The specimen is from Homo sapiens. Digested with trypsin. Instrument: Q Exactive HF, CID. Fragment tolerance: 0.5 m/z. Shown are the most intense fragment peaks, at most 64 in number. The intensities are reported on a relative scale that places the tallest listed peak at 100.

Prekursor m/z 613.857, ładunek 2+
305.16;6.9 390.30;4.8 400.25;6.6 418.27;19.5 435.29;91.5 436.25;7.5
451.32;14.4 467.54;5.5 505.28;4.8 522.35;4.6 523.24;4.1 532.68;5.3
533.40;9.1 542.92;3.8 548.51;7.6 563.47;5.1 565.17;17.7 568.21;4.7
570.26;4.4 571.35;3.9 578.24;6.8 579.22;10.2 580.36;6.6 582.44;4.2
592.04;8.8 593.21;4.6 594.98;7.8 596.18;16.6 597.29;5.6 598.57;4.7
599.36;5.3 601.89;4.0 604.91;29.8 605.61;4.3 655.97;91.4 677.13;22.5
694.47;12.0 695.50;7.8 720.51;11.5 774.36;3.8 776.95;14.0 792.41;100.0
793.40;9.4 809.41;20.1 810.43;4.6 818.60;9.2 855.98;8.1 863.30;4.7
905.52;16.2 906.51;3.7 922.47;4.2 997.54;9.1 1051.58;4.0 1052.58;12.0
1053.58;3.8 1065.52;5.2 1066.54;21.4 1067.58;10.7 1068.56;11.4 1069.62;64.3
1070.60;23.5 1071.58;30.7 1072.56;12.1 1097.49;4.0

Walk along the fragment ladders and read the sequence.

From precursor m/z 613.857 and charge 2+, the neutral mass comes to 1225.699 Da.

From a start of one proton (1.007), the b ions read from the N-terminal end:
b1 418.27: +417.26 = L/I with the terminal +304.21
b2 505.28: +87.01 = S
b 792.41: +287.13 = a gap (could be M + R, or T + W, in either order)
b 905.52: +113.11 = L/I
b 1052.58: +147.06 = F
Gap between the last b ion and the whole peptide (MH+, less water): 156.12 = R

Combined: (tmtpro)-LS[287.13]LFR. These steps give only the mass of each gap. L = Leu or Ile.

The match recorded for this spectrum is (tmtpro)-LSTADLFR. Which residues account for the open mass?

287.13 = TAD (calculated 287.112)
The whole peptide comes to 1225.699 Da, against 1225.699 measured.

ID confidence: strong
Matched peaks:
435.29 → y3
809.41 → y7
418.27 → b1
505.28 → b2
792.41 → b5
905.52 → b6
1052.58 → b7
305.16 → y2-NH3
774.36 → b5-H2O
390.30 → a1
604.91 → precursor-H2O++
436.25 → y3 M+1
793.40 → b5 M+1
810.43 → y7 M+1
906.51 → b6 M+1
1053.58 → b7 M+1